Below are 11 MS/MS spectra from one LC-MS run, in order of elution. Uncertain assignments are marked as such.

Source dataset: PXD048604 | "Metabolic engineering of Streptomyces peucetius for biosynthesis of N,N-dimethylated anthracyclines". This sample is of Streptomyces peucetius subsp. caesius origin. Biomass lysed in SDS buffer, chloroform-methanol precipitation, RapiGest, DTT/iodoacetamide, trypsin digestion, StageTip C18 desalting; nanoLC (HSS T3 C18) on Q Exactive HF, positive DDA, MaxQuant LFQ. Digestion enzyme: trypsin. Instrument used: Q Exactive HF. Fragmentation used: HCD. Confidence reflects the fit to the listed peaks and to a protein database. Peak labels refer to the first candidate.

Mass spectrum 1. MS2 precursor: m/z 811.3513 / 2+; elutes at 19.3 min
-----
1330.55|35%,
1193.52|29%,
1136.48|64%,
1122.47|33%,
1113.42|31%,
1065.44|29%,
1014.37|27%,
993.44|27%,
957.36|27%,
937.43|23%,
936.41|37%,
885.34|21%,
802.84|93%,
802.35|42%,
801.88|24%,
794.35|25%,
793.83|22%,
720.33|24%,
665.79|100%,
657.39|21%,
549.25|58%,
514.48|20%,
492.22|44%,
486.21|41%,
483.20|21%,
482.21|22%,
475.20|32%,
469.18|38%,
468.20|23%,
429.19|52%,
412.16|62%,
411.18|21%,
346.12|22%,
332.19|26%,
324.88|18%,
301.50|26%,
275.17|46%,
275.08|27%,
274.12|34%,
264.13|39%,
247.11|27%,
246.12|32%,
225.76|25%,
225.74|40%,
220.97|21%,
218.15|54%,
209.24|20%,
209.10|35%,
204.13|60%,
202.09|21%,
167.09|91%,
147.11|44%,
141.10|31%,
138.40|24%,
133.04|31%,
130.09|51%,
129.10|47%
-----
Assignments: y1-H2O 129.10 | y1-NH3 130.09 | imm(C(cam)) 133.04 | y1 147.11 | HA internal 209.10 | y2 218.15 | a2 264.13 | b2-H2O 274.12 | C(+57.02)N internal 275.08 | y3 332.19 | TDE internal 346.12 | b3-H2O 411.18 | b3-NH3 412.16 | b3 429.19 | y4-NH3 475.20 | b4-H2O 482.21 | b4-NH3 483.20 | y4 492.22 | y11(2+) 665.79 | y6 720.33 | parent-H2O(2+) 802.35 | parent-NH3(2+) 802.84 | b7-NH3 885.34 | y8 936.41 | b8-NH3 1014.37 | y9 1122.47 | y10 1193.52 | y11 1330.55
Candidates, best first:
1. QYHAE(+57.02)TDEVC(+57.02)NAK | 60%
2. QYHAETD(+57.02)EVC(+57.02)NAK | 10%
Same sequence; the site is what is uncertain.

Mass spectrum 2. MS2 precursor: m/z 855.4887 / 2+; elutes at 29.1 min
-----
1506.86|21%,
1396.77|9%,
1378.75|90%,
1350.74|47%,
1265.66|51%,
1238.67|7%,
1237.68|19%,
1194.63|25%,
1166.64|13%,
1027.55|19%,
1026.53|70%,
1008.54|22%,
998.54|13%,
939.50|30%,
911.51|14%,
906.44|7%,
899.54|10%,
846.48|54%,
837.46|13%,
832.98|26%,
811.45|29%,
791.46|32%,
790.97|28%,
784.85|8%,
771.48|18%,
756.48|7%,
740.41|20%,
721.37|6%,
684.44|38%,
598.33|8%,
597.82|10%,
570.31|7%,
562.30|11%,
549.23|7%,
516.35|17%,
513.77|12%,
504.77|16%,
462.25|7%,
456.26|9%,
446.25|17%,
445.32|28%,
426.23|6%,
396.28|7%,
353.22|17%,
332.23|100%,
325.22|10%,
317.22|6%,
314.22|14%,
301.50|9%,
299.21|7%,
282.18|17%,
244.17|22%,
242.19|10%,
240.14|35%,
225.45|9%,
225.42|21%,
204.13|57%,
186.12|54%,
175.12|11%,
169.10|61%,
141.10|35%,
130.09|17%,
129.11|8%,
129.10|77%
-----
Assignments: PA-CO internal 141.10 | PA internal 169.10 | y1-H2O 186.12 | y1 204.13 | PAA internal 240.14 | LK internal 242.19 | y2-H2O 314.22 | y2 332.23 | PAAL internal 353.22 | b9-NH3(2+) 426.23 | y3 445.32 | b4 456.26 | b11-H2O(2+) 504.77 | b11(2+) 513.77 | y4 516.35 | b12(2+) 562.30 | b5 570.31 | b13(2+) 597.82 | y6 684.44 | b7 740.41 | y7 771.48 | y16(2+) 790.97 | b8 811.45 | parent-H2O(2+) 846.48 | y9 899.54 | a10 911.51 | b10 939.50 | a11 998.54 | b11-H2O 1008.54 | b11 1026.53 | a13 1166.64 | b13 1194.63 | y13-NH3 1237.68 | b14 1265.66 | b15 1378.75 | b16 1506.86
Candidates, best first:
1. EGLRNVAAGASPAALKK(+57.02) | 50%
2. EGLRNVAAGASPAALK(+57.02)K | 20%
Same sequence; the site is what is uncertain.

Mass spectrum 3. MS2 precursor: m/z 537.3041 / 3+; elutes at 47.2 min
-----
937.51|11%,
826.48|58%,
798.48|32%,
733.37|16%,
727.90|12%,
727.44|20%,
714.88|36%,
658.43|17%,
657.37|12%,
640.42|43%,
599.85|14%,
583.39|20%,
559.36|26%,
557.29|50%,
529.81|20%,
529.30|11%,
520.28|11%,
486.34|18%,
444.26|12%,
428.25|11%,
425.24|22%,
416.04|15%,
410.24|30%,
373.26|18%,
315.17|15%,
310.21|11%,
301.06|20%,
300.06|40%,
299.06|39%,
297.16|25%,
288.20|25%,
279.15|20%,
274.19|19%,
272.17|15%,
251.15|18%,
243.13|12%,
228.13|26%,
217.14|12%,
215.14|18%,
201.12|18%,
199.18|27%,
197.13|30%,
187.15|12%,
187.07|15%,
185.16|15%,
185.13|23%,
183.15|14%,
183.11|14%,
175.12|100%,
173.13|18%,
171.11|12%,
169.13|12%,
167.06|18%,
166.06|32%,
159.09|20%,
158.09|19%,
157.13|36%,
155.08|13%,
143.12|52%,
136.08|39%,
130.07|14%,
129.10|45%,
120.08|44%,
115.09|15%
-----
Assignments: a1 143.12 | y1-NH3 158.09 | b1 171.11 | y1 175.12 | b2 228.13 | y2 274.19 | b3-H2O 297.16 | PLV internal 310.21 | b3 315.17 | y3 373.26 | b4-H2O 410.24 | b4 428.25 | y4 486.34 | a5 529.30 | b5 557.29 | y5 583.39 | y6 640.42 | y8 826.48 | y9-NH3 937.51
Candidates, best first:
1. (+57.02)-IGSIEVQGEGPLVVR | 90%

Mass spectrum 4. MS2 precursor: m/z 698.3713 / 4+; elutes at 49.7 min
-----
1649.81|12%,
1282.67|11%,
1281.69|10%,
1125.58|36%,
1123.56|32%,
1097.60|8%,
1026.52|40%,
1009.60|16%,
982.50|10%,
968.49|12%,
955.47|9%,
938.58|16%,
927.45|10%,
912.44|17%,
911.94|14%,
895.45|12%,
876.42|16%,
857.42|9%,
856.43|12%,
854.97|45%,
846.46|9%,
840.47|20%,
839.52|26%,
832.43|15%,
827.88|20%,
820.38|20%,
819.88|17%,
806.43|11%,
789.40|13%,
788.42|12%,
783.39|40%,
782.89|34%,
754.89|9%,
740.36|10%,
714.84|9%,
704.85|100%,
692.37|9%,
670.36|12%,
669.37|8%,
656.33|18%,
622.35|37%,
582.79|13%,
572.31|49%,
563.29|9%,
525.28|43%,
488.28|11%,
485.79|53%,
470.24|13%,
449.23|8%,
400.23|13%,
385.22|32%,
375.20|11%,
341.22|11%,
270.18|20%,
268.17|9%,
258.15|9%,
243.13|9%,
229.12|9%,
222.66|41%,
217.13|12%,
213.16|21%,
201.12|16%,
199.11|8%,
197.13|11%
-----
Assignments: a2 201.12 | b2 229.12 | VAV internal 270.18 | y4 400.23 | y13(3+) 470.24 | y10(2+) 525.28 | b11(2+) 563.29 | y11(2+) 582.79 | y12(2+) 656.33 | b6 670.36 | y13(2+) 704.85 | y15(2+) 782.89 | y15(2+) 13C 783.39 | y7-H2O 788.42 | y7-NH3 789.40 | y7 806.43 | y16(2+) 832.43 | b9 955.47 | b10 1026.52 | a11 1097.60 | b11 1125.58 | b13 1281.69
Candidates, best first:
1. LDEVGRADVAVVGVPFDSGVSYRPGAR via the M+2 peak | 98%

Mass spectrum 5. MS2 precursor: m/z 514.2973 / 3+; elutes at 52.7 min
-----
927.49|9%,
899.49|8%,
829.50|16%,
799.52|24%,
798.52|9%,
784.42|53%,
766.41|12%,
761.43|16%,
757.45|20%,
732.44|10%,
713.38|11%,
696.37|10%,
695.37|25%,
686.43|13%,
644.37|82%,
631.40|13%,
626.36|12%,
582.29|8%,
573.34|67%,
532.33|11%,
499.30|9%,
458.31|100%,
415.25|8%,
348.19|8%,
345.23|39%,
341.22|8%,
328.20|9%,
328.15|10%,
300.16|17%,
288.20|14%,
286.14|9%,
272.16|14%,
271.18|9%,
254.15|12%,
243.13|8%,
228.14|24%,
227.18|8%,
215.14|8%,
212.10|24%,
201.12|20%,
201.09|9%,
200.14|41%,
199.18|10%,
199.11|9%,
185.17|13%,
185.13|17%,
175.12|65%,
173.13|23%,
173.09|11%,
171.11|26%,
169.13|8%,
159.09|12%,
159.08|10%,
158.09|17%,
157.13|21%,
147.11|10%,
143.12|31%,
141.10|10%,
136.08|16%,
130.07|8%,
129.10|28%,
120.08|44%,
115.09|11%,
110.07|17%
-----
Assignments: LG-CO internal 143.12 | AL-CO internal 157.13 | y1-NH3 158.09 | SA internal 159.08 | LG internal 171.11 | LS-CO internal 173.13 | y1 175.12 | AL internal 185.13 | LS internal 201.12 | TL internal 215.14 | LSA-H2O internal 254.15 | y2-NH3 271.18 | LSA internal 272.16 | DLG internal 286.14 | y2 288.20 | LAD internal 300.16 | PET internal 328.15 | y3-NH3 328.20 | y3 345.23 | b6-H2O(2+) 348.19 | y4 458.31 | y5 573.34 | b5 626.36 | y6 644.37 | b6-H2O 695.37 | b6 713.38 | y7 757.45 | b7-H2O 766.41 | b7 784.42
Candidates, best first:
1. (+57.02)-KPETLSALADLGIR | 40%
2. KPE(+57.02)TLSALADLGIR | 25%
3. K(+57.02)PETLSALADLGIR | 5%
Same sequence; the site is what is uncertain.

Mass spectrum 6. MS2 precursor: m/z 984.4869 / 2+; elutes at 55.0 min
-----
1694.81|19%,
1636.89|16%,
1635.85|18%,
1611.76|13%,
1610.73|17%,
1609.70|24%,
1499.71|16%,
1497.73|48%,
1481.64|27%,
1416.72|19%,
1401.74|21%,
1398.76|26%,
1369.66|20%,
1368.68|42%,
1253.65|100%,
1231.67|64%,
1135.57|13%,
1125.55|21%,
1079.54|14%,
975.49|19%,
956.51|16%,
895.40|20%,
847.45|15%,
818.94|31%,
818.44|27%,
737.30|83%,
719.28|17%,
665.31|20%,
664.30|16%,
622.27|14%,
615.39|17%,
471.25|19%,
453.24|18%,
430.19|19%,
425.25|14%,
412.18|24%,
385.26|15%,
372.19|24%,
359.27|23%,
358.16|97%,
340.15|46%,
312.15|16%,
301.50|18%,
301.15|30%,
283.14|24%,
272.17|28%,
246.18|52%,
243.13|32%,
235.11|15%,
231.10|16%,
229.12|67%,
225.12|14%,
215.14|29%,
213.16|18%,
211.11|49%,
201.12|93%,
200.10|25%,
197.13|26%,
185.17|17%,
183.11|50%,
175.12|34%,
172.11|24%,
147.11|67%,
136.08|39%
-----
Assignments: imm(Y) 136.08 | y1 147.11 | AQ-CO internal 172.11 | LV-CO internal 185.17 | AQ internal 200.10 | a2 201.12 | b2-H2O 211.11 | LV internal 213.16 | EI-CO internal 215.14 | EI-H2O internal 225.12 | b2 229.12 | EI internal 243.13 | y2 246.18 | b3-H2O 340.15 | b3 358.16 | y3 359.27 | b4-H2O 453.24 | b4 471.25 | y6 615.39 | b5 622.27 | b6-H2O 719.28 | b6 737.30 | parent-H2O(2+) 975.49 | y11 1231.67 | b13 1481.64 | y13 1497.73 | b14 1609.70
Candidates, best first:
1. EVEIEDPYENLGAQLVK plus a sodium ion in place of a proton (+21.982 Da), site not determined | 90%

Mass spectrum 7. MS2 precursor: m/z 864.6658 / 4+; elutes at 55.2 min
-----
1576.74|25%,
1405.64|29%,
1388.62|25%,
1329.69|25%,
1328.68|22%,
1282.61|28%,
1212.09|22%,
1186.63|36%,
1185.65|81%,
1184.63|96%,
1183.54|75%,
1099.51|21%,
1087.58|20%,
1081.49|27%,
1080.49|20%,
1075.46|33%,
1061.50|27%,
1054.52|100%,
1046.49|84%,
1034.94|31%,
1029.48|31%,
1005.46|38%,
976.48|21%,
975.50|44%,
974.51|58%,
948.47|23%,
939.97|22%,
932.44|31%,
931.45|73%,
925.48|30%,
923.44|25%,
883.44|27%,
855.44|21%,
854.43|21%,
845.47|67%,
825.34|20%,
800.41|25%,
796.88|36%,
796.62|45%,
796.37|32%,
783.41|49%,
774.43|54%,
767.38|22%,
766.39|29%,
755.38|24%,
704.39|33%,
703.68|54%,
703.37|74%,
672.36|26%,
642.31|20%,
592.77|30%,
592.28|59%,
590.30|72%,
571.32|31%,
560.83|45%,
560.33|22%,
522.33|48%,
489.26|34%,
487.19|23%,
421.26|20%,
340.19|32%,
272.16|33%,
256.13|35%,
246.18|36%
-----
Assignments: PAS internal 256.13 | b3 272.16 | y3 421.26 | PASC(+57.02)A internal 487.19 | y9(2+) 592.28 | y5 672.36 | y6-NH3 783.41 | y27(4+) 796.37 | y27(4+) 13C 796.62 | y27(4+) 13C2 796.88 | y6 800.41 | y7 931.45 | y15-NH3(2+) 939.97 | y15(2+) 948.47 | y25(3+) 1005.46 | y8-NH3 1029.48 | y8 1046.49 | y17(2+) 1054.52 | y27(3+) 1061.50 | y9 1183.54 | y20(2+) 1212.09 | y10 1282.61
Candidates, best first:
1. SALPASC(+57.02)ASWTVDPDRC(+57.02)ALLVHDMQNHFVR via the M+2 peak | 90%

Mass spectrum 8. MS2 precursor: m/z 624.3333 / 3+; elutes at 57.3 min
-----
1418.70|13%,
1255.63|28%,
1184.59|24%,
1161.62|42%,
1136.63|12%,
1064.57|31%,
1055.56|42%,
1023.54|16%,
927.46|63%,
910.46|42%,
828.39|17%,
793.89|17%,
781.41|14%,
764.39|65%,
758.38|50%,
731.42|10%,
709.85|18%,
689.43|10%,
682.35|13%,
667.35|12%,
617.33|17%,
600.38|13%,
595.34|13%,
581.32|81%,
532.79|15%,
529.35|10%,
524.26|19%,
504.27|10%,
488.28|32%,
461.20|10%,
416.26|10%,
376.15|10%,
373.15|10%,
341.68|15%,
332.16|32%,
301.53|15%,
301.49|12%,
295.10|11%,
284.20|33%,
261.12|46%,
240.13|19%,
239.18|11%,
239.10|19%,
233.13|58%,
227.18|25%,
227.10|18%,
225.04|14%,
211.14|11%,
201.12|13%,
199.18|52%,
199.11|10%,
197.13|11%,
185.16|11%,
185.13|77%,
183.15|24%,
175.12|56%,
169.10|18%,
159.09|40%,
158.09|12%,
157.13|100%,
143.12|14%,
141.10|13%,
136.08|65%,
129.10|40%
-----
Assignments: imm(Y) 136.08 | AP-CO internal 141.10 | a2 157.13 | y1-NH3 158.09 | AP internal 169.10 | y1 175.12 | b2 185.13 | PY-CO internal 233.13 | PY internal 261.12 | b3 284.20 | APY internal 332.16 | y4 488.28 | y5 617.33 | y11(2+) 709.85 | y12(2+) 758.38 | y6 764.39 | y13(2+) 793.89 | y7 927.46 | y8 1055.56 | y9 1184.59 | y10 1255.63 | y11 1418.70
Candidates, best first:
1. ALVAPYAEKYFEAIER via the M+1 peak | 99%

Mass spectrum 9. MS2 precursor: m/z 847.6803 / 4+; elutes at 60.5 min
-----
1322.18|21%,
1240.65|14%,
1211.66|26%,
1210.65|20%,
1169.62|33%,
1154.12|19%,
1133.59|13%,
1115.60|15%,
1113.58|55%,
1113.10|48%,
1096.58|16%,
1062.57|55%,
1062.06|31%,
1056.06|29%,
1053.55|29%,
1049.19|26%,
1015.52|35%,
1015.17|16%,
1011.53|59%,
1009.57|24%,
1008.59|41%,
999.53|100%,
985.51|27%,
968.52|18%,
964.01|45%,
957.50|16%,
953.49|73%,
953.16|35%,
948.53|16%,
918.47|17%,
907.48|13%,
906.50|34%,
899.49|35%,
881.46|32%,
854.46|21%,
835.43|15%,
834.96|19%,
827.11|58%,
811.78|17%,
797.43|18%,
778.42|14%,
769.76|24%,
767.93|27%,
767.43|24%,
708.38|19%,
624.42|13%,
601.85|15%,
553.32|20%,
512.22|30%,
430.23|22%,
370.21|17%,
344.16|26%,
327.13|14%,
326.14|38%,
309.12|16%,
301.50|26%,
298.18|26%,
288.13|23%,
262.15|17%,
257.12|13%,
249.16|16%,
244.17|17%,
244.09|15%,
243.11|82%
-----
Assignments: b2 243.11 | GDA internal 244.09 | b3-H2O 326.14 | b3-NH3 327.13 | b3 344.16 | b4-H2O 512.22 | y17(3+) 708.38 | y19(3+) 769.76 | y21(3+) 827.11 | y22(3+) 881.46 | y14(2+) 906.50 | y24(3+) 953.16 | y24(3+) 13C 953.49 | y15(2+) 964.01 | y25(3+) 1015.17 | y17-NH3(2+) 1053.55 | y17(2+) 1062.06 | y17(2+) 13C 1062.57 | y19(2+) 1154.12 | y20(2+) 1211.66
Candidates, best first:
1. NQTWSQYGDALPVDVFLREESIEHIQRR via the M+1 peak | 90%

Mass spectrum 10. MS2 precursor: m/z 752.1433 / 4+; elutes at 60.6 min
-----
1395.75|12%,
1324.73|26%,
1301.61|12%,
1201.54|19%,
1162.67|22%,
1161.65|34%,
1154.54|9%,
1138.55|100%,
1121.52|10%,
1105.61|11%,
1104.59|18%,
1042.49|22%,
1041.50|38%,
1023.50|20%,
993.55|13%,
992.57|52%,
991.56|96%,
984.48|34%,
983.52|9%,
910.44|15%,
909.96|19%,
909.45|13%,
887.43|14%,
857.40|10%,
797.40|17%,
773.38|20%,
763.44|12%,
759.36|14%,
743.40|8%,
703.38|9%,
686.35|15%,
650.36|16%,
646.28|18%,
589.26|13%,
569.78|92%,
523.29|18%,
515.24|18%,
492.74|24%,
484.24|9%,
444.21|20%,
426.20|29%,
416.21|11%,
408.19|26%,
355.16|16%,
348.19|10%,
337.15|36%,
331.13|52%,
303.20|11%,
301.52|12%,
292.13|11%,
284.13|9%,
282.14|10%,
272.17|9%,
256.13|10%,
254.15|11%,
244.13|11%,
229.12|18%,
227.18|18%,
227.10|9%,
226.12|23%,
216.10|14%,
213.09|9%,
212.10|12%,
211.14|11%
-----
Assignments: a3 244.13 | VPG internal 254.15 | DPA internal 284.13 | AYG internal 292.13 | y3 303.20 | b4-H2O 355.16 | a5 416.21 | b5-H2O 426.20 | b5 444.21 | y9-NH3(2+) 484.24 | y9(2+) 492.74 | y5 523.29 | y11(2+) 569.78 | b6-H2O 589.26 | b7-H2O 646.28 | y6 686.35 | y21(3+) 743.40 | y7 773.38 | y8 887.43 | y9 984.48 | y10-H2O 1023.50 | y10 1041.50 | y11-NH3 1121.52 | y11 1138.55
Candidates, best first:
1. EAATAYGLPLRDPALLDVPGPNSYGYGVK via the M+1 peak | 90%

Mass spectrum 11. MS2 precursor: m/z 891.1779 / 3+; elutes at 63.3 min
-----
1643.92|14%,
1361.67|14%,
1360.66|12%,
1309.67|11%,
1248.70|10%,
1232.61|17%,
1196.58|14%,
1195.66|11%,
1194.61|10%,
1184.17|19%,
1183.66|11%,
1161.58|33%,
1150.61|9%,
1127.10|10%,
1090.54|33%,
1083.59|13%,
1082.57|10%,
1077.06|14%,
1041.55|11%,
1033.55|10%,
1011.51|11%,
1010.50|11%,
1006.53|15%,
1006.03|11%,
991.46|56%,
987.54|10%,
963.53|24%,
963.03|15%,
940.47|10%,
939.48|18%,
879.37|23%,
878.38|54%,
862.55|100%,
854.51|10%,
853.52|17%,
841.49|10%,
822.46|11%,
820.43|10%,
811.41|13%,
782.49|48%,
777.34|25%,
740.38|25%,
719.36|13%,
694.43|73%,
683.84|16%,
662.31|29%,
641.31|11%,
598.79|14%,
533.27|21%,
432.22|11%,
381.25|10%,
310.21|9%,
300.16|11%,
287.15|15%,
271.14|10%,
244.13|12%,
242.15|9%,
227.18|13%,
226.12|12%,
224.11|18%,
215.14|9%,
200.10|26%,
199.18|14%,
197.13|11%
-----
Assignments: b2-NH3 287.15 | b8 820.43 | y19(2+) 1083.59 | y21(2+) 1183.66 | b21(2+) 1184.17
Candidates, best first:
1. FRSLTGSAPLQWLITQRVLQAQR via the M+2 peak | 60%